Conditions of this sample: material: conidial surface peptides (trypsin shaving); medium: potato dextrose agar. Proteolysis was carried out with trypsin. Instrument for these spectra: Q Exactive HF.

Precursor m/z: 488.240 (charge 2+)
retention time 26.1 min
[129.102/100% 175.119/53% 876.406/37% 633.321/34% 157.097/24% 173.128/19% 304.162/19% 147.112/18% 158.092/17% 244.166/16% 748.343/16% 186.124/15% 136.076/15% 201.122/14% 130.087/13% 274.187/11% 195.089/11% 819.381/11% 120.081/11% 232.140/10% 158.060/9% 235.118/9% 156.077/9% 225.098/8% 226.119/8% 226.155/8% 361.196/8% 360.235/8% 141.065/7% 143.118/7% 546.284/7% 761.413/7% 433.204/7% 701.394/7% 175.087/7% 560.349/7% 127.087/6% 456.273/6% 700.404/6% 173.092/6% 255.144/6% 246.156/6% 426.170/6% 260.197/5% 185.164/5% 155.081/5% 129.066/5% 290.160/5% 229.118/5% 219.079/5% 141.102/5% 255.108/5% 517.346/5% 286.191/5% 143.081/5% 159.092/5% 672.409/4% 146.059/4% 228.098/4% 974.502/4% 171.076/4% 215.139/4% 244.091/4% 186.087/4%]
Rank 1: VGAESVEER
Chance of being right: 99%
Modifications: none; Formula: C39H66N12O17; Monoisotopic mass: 974.4669 Da; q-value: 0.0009; Neutral mass: 974.465 Da; Cleavage: one end was not made by the enzyme
Assigned peaks:
* 129.102 = a2
* 157.097 = b2
* 158.092 = y1-NH3
* 175.119 = y1
* 304.162 = y2
* 433.204 = y3
* 748.343 = y6
* 819.381 = y7
* 876.406 = y8